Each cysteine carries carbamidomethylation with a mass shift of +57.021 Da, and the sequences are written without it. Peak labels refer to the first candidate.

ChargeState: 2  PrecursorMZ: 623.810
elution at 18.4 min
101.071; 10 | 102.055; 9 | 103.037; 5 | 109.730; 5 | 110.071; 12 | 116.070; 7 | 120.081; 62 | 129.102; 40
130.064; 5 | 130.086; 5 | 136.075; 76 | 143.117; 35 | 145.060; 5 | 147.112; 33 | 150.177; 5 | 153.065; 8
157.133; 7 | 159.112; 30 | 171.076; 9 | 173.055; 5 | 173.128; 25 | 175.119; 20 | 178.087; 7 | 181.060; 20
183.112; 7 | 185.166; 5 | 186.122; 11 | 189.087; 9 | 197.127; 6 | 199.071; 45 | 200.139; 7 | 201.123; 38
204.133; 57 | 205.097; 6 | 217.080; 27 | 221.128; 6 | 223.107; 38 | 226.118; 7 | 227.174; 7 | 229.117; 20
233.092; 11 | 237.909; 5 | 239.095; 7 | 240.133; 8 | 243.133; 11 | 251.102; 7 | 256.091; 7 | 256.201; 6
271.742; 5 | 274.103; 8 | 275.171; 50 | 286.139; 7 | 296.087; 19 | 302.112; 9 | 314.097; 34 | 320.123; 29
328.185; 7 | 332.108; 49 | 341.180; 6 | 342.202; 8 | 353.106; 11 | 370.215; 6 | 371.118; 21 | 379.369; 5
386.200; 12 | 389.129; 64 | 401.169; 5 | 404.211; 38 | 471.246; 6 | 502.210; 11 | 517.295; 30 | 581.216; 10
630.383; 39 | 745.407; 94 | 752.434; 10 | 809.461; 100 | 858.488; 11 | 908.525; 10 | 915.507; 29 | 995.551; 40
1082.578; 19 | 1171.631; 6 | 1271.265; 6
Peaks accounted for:
147.112 → y1
204.133 → y2
275.171 → y3
404.211 → y4
517.295 → y5
630.383 → y6
745.407 → y7
858.488 → y8
915.507 → y9
217.080 → b2
332.108 → b3
389.129 → b4
502.210 → b5
129.102 → y1-H2O
130.086 → y1-NH3
186.122 → y2-H2O
386.200 → y4-H2O
199.071 → b2-H2O
314.097 → b3-H2O
371.118 → b4-H2O
189.087 → a2
145.060 → DG-CO internal
173.055 → DG internal
201.123 → LD-CO internal
227.174 → LL internal
229.117 → LD internal
243.133 → LE internal
256.091 → TDG-H2O internal
274.103 → TDG internal
286.139 → DGL internal
342.202 → LDL internal
471.246 → DLLE internal
102.055 → imm(E)
Proposed peptides: {"(+27.99)-STDGLDLLEAGK": "85%"}
PTMs: formylation on the N-terminus | Calculated mass: 1245.6089 Da | Matched intensity: 52% | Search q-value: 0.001 | Source protein: Clustered mitochondria protein homolog (clua, O15818) | Organism: Dictyostelium discoideum | Order not shown by the fragments: S1-T2

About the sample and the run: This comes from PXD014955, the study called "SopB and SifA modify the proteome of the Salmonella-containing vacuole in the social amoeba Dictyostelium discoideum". Species listed for the study: Dictyostelium discoideum and Salmonella enterica subsp. enterica serovar Typhimurium str. 14028S. Conditions of this sample: fraction: gel slice 3. Digested with trypsin. The instrument in this experiment was Q Exactive; ions were fragmented by HCD.